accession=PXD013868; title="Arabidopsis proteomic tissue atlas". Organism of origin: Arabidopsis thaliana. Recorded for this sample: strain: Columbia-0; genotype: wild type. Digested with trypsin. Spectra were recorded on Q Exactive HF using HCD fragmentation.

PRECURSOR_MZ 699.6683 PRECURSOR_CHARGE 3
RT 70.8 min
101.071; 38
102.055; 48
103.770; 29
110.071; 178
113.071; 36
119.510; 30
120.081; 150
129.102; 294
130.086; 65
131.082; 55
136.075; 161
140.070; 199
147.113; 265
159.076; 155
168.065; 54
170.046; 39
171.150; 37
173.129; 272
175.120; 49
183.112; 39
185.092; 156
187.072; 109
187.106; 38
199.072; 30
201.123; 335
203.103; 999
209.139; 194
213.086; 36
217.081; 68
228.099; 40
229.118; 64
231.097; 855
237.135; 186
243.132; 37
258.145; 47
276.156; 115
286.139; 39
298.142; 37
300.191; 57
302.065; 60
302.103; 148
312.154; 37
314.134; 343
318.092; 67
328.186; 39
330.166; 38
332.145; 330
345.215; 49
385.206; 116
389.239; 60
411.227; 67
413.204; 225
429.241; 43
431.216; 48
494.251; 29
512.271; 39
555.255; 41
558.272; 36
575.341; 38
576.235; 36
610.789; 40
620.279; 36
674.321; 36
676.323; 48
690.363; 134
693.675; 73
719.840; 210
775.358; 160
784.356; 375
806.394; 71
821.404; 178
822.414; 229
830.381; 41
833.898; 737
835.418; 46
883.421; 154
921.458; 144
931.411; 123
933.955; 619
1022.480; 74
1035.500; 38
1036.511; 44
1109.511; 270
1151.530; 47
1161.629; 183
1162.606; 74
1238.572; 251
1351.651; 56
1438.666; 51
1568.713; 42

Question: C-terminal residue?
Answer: Lysine, written K.

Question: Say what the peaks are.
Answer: y1 +K 147.11, y2 +E 276.16, y3 +L 389.24, y8 1022.48, y9 +S 1109.51, y9^2+ 555.26, y10 +E 1238.57, y11 +L 1351.65, y11^2+ 676.32, y12 +S 1438.67, y12^2+ 719.84, y13^2+ +E 784.36, y14^2+ +V 833.90, y15^2+ +V 883.42, y16^2+ +T 933.96, b2 +TE 231.10, b3 +T 332.15, b4 +V 431.22, y1-H2O 129.10, y1-NH3 130.09, y2-H2O 258.15, y13-H2O^2+ 775.36, b2-H2O 213.09, b3-H2O 314.13, b4-H2O 413.20, b5-H2O 512.27, a2 203.10, internal TV-CO 173.13, internal TV-H2O 183.11, internal ES-H2O 199.07, internal TV 201.12, internal ES 217.08, internal VE 229.12, internal LE 243.13, internal TVV 300.19, internal ETV-H2O 312.15, internal VVE 328.19, internal ETV 330.17, immonium E 102.06

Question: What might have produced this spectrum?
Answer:
  TETVVESLESTDC(+57.02)KELEK (confident)
Likely also present: ASSDDVMDSVLEK (2+), giving b2 159.08, y5 575.34, y6 690.36, y7 821.40, y9 1035.50